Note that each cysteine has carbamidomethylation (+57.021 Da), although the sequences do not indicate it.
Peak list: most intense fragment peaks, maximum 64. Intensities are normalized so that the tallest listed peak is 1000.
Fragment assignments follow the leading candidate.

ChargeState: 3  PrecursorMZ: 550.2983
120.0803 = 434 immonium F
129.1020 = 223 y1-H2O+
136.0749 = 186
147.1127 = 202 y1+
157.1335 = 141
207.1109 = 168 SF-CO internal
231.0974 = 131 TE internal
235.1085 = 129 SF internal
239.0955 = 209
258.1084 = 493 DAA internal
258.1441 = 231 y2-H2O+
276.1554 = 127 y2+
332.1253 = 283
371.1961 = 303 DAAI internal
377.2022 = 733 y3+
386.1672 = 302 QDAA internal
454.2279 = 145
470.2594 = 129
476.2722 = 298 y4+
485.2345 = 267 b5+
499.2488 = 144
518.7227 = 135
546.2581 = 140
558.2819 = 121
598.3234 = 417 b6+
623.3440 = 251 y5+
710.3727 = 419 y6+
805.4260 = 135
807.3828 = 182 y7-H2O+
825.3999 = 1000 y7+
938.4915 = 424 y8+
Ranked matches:
1. VQDAAILLDSFVTEK (prob. 0.99)
Molecular formula: C74H121N17O25
Calculated mass: 1647.8720 Da
Intensity explained: 79%
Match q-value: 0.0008
Residues the ladder does not order: V1-A5

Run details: For digestion, trypsin was used. The instrument in this experiment was Q Exactive HF; ions were fragmented by HCD.